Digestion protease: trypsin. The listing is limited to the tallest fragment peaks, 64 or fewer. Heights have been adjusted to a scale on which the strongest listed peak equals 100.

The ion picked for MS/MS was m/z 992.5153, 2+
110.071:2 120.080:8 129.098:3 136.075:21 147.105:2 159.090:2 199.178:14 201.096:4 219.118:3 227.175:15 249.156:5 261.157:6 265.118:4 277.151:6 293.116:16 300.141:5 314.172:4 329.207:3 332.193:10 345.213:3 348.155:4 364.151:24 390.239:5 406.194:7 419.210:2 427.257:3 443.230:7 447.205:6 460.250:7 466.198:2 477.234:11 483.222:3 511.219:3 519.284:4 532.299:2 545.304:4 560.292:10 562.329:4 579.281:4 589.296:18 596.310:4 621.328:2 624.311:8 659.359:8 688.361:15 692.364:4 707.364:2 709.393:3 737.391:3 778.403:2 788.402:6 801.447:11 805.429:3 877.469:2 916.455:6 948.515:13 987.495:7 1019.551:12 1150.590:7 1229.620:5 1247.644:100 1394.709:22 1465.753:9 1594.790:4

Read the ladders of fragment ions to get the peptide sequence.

With m/z 992.5153 and charge 2+, the precursor has a neutral mass of 1983.016 Da.

y-ion ladder, read starting at the C-terminus, from H2O plus a proton (19.018):
y(n) 261.157: +242.139 = a gap that fits E + L/I, or K + N (order open)
y(n) 332.193: +71.036 = A
y(n) 460.250: +128.057 = Q
y(n) 589.296: +129.046 = E
y(n) 688.361: +99.065 = V
y(n) 801.447: +113.086 = L/I
y(n) 948.515: +147.068 = F
y(n) 1019.551: +71.036 = A
y(n) 1150.590: +131.039 = M
y(n) 1247.644: +97.054 = P
y(n) 1394.709: +147.065 = F
y(n) 1465.753: +71.044 = A
y(n) 1594.790: +129.037 = E
Whole peptide (MH+) minus the last y ion: 389.23 = an unread stretch

With a proton (1.007) as the starting point, the b ladder from the N-terminus reads:
b2 227.175: +226.168 = tentatively L/I + L/I
b3 390.239: +163.064 = Y
b4 519.284: +129.045 = E
b6 737.391: +218.107 = a gap that fits A + F (order open)

Combined: [226.168]YEAFPMAFLVEQA[242.139]. These steps give only the mass of each gap. Any L could be I.

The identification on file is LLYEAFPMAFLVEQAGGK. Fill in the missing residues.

Gap 226.168 -> LL (226.168)
Gap 242.139 -> GGK (242.138)
The whole peptide comes to 1983.018 Da, against 1983.016 measured.

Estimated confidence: high
Peak identities: 261.157 [y3], 332.193 [y4], 460.250 [y5], 589.296 [y6], 688.361 [y7], 801.447 [y8], 948.515 [y9], 1019.551 [y10], 1150.590 [y11], 1247.644 [y12], 1394.709 [y13], 1465.753 [y14], 1594.790 [y15], 227.175 [b2], 390.239 [b3], 519.284 [b4], 737.391 [b6], 443.230 [y5-NH3], 1229.620 [y12-H2O], 199.178 [a2], 709.393 [a6], 348.155 [int(EAF)], 364.151 [int(YEA)], 447.205 [int(AFPM)], 477.234 [int(LYEA)], 511.219 [int(YEAF)], 560.292 [int(PMAFL)], 659.359 [int(PMAFLV)], 120.080 [imm. F], 136.075 [imm. Y]